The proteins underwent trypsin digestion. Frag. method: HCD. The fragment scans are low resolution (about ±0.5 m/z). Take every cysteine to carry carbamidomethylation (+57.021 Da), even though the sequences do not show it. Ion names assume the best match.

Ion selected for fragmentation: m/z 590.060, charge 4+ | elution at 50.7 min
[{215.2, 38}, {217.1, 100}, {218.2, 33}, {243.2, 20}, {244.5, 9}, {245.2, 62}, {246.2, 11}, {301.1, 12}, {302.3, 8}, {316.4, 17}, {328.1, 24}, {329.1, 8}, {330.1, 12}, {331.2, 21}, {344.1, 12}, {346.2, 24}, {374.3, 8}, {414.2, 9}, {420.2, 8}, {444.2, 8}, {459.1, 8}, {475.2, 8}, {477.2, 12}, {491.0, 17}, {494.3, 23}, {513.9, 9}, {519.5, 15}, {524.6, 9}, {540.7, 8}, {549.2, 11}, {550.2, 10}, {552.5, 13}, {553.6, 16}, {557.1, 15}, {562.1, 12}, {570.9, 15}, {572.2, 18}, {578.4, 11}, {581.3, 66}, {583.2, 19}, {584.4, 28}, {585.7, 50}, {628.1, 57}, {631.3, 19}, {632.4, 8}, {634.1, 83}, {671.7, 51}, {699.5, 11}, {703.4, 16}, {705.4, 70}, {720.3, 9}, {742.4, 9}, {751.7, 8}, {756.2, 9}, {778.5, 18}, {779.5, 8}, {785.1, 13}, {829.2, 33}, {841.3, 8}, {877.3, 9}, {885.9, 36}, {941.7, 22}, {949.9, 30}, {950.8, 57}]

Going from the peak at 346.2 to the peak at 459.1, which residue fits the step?
A difference of 112.9 is observed; it matches leucine or isoleucine (L/I), residue mass 113.1.

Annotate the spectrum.
331.2 = y3 | 494.3 = y4 | 631.3 = y5 | 316.4 = y5(2+) | 778.5 = y12(2+) | 829.2 = y13(2+) | 885.9 = y14(2+) | 949.9 = y15(2+) | 634.1 = y15(3+) | 671.7 = y16(3+) | 705.4 = y17(3+) | 245.2 = b2 | 346.2 = b3 | 459.1 = b4 | 477.2 = y4-NH3 | 328.1 = b3-H2O | 217.1 = a2 | 585.7 = parent-H2O(4+) | 632.4 = y5 isotope

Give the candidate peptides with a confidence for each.
DETIELTHREFELLHYLAK, 99%

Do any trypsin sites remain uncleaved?
Missed cleavages: 1; C-terminal to R9.